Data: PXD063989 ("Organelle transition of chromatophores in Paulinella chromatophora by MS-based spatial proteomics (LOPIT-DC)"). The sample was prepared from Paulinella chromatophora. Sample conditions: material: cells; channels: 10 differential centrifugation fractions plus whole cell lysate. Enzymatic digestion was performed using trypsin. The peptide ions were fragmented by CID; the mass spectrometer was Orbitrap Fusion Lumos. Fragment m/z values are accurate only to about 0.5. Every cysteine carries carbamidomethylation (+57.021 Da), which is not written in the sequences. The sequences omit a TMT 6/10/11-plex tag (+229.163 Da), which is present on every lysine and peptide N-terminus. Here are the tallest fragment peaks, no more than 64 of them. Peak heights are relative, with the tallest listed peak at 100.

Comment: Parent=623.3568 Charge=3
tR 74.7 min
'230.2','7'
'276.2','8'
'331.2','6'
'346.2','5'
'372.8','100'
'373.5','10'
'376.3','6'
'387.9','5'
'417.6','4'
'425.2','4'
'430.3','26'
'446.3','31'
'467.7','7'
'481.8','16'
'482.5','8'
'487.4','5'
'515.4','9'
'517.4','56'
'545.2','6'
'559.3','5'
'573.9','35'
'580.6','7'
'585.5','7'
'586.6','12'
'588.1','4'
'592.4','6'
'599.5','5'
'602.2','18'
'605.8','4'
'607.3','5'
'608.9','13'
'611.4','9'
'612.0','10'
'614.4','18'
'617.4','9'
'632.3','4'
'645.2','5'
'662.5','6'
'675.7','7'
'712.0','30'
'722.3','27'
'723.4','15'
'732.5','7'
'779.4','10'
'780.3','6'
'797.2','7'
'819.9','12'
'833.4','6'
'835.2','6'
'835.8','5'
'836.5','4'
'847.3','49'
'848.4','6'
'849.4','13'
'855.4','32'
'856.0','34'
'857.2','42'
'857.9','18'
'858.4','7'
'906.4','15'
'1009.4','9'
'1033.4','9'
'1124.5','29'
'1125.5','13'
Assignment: TDVSFTEDVLKR
Posterior probability: 0.99
Mods: only the fixed ones
Elemental formula: C77[13C]8H140N18[15N]2O26
Monoisotopic mass: 1867.0457 Da
Mass error: +1.5 ppm
Observed mass: 1867.049 Da
Order not fixed by the main ion series: T6-E7, V9-K11
Assigned peaks: 331.2 b1; 372.8 y4^2; 430.3 y5^2; 446.3 b2; 515.4 y2-NH3; 517.4 a3; 614.4 b4-H2O; 617.4 p-H2O^3; 632.3 b4; 662.5 y9^2; 712.0 y10^2; 779.4 b5; 780.3 b5 iso1; 847.3 b11^2; 1009.4 b7; 1124.5 b8; 1125.5 b8 iso1